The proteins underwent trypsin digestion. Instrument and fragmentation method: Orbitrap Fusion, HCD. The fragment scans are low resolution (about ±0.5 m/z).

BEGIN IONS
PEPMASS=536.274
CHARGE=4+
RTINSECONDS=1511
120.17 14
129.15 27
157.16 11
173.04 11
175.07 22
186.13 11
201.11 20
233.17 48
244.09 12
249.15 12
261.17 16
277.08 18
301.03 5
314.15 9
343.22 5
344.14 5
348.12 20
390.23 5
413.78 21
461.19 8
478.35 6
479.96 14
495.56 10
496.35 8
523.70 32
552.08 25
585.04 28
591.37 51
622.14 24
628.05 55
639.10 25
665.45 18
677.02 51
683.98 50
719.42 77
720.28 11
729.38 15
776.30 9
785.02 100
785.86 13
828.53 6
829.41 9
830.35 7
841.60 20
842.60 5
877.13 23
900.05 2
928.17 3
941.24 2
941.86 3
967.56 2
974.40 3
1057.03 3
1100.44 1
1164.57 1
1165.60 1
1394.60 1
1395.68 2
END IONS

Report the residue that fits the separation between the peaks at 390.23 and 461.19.
It works out to 70.96, which fits alanine (A) (residue mass 71.04).

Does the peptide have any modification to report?
None to report.

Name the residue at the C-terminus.
Arginine (R)

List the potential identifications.
IFEAIMAGKPEEAREASHR
ID confidence: 0.99
Alternative assignments: n/a

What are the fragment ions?
120.17  Imm-F
175.07  y1
233.17  a2
261.17  b2
390.23  b3
413.78  y7^2
461.19  b4
478.35  y8^2
479.96  y13^3
523.70  y14^3
591.37  y10^2
628.05  y17^3
677.02  y18^3
683.98  y12^2
719.42  y13^2
776.30  b7
785.02  y14^2
841.60  y15^2
877.13  y16^2
941.86  y17^2